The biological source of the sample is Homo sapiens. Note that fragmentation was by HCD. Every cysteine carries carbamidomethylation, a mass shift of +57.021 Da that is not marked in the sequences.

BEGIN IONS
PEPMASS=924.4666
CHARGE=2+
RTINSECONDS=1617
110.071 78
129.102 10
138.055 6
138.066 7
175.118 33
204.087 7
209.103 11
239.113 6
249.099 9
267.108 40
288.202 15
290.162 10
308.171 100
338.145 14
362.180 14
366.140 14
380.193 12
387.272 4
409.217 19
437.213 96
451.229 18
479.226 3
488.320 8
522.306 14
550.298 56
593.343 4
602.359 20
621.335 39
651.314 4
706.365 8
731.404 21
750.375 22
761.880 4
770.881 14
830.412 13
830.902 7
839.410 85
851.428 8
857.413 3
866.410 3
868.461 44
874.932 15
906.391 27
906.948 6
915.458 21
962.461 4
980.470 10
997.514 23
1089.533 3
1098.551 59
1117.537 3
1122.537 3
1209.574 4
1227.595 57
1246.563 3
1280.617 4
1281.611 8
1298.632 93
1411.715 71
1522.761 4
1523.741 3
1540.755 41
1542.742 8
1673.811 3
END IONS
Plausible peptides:
1. VAHELAETEHENTVLR, 0.99
Modifications: none
Precursor mass error: +0.7 ppm
Intensity explained: 93%
Cleavages seen: 15 of 15
Species: Homo sapiens
Residues whose order the peaks leave open: none
Peak assignments:
175.118,y1
288.202,y2
387.272,y3
488.320,y4
602.359,y5
731.404,y6
868.461,y7
997.514,y8
1098.551,y9
1227.595,y10
1298.632,y11
1411.715,y12
706.365,y12 2+
1540.755,y13
770.881,y13 2+
839.410,y14 2+
874.932,y15 2+
308.171,b3
437.213,b4
550.298,b5
621.335,b6
750.375,b7
851.428,b8
980.470,b9
1117.537,b10
1246.563,b11
1673.811,b15
1209.574,y10-H2O
1280.617,y11-H2O
1281.611,y11-NH3
1522.761,y13-H2O
1523.741,y13-NH3
761.880,y13-H2O 2+
830.412,y14-H2O 2+
830.902,y14-NH3 2+
866.410,y15-NH3 2+
290.162,b3-H2O
962.461,b9-H2O
409.217,a4
522.306,a5
593.343,a6
1089.533,a10
915.458,prec-H2O 2+
209.103,internal-AH
239.113,internal-HE-CO
249.099,internal-HE-H2O
267.108,internal-HE
338.145,internal-AHE
362.180,internal-HEL-H2O
380.193,internal-HEL
451.229,internal-AHEL
110.071,immonium H